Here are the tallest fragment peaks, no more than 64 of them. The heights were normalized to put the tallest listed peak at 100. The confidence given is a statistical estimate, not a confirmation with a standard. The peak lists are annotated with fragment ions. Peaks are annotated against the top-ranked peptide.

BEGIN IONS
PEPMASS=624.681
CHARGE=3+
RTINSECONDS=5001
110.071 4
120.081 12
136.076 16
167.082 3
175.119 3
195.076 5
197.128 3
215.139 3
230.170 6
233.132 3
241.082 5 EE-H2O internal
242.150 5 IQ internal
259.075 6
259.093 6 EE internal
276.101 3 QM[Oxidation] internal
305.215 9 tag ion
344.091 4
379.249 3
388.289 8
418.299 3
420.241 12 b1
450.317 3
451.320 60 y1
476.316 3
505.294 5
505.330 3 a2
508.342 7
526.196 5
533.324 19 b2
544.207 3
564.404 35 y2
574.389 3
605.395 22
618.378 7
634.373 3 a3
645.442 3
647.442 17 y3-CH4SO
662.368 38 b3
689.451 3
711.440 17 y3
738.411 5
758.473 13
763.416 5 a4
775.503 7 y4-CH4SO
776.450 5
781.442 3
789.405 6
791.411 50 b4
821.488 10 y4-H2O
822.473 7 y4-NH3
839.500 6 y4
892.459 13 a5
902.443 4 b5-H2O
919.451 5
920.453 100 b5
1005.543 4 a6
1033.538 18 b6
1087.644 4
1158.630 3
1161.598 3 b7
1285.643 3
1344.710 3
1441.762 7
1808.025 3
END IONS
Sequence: [TMTpro]-DLEEEIQM[Oxidation]LK[TMTpro] - very high
Bond coverage: 9 of 9 | Protein: ELKS/Rab6-interacting/CAST family member 1 (Erc1, Q811U3) | Location: 400-409 | Protein's organism: Rattus norvegicus

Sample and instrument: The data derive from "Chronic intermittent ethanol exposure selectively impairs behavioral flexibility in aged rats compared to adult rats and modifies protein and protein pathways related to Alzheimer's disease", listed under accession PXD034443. In terms of species, the sample is from Rattus norvegicus. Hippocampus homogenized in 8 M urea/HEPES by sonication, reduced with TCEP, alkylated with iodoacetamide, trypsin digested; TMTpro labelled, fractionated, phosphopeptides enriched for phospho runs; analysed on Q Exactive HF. Sample details: material: hippocampus; time: young adult (8 weeks old at start); tmt mix: ethanol gavage and water gavage rats; fraction: 16. Proteins were digested with trypsin. Acquired on Q Exactive HF.